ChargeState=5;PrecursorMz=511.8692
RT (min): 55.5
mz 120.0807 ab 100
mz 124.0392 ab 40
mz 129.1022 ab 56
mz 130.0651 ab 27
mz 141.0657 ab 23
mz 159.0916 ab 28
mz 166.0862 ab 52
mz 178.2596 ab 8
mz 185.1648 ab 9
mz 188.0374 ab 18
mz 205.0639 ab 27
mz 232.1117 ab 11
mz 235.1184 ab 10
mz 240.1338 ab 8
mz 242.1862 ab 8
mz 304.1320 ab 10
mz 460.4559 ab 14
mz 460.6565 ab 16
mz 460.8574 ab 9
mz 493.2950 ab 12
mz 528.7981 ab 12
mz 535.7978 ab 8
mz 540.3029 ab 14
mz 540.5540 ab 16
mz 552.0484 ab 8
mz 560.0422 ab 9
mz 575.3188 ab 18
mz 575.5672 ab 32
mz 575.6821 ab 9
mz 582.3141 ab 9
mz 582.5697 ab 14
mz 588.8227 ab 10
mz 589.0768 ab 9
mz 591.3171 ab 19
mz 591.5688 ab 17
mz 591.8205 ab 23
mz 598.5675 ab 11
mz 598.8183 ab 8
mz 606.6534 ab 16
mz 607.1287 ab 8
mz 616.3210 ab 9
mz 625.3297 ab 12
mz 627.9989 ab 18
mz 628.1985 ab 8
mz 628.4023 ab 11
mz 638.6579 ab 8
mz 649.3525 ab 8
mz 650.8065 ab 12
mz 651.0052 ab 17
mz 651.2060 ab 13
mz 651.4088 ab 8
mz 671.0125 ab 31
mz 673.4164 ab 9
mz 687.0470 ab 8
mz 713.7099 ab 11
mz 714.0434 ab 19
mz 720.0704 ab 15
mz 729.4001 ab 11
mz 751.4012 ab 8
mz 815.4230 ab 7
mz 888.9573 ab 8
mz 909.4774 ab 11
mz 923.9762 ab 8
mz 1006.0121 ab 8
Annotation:
m/z 120.0807: imm F
m/z 141.0657: b2-CH4SO
m/z 159.0916: imm W
m/z 166.0862: y1
m/z 205.0639: b2
m/z 240.1338: b3-CH4SO
m/z 304.1320: b3
m/z 616.3210: y9-H2O^2
m/z 625.3297: y9^2
m/z 638.6579: y14^3
m/z 671.0125: y15^3
m/z 713.7099: y16^3
m/z 714.0434: y16^3 iso1
m/z 751.4012: y17^3
m/z 815.4230: y12^2
m/z 888.9573: b14^2
m/z 1006.0121: y15^2
Possible sequences: {"GM[Oxidation]VLKPHFHKDWQRRVATWF": "90%"}
PTMs: oxidation on M2
Theoretical neutral mass: 2554.3168 Da
Error: -2.8 ppm
Observed mass: 2554.310 Da

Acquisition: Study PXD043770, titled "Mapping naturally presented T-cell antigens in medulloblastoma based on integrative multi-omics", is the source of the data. Source organism: Homo sapiens. Sample conditions: material: brain tumor tissue; clinical group: medulloblastoma; extract: HLA class II immunoprecipitation (Tü39 and L243). These peptides were analyzed without prior protease digestion. Instrument used: Orbitrap Fusion Lumos. Fragmentation used: HCD.